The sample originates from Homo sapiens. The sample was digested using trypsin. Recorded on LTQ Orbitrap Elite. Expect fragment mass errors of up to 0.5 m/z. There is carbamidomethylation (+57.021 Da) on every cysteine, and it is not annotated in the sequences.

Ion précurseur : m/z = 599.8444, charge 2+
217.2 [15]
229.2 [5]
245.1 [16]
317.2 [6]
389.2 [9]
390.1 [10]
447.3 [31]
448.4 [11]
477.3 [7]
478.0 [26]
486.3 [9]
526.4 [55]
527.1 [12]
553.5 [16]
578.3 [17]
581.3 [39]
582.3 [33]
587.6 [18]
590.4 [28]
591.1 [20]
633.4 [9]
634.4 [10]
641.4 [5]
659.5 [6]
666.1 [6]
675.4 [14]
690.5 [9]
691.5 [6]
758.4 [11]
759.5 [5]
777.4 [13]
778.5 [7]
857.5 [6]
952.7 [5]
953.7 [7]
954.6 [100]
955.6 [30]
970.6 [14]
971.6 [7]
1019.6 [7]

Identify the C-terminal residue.
K (lysine).

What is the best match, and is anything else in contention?
1. FPPVVFYTPK(+4) (very strong)

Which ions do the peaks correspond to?
954.6 y8, 526.4 y9++, 955.6 y8 isotope, 478.0 y8++, 591.1 p-H2O++, 245.1 b2, 217.2 a2, 758.4 y6, 857.5 y7, 641.4 y5-H2O, 759.5 y6 isotope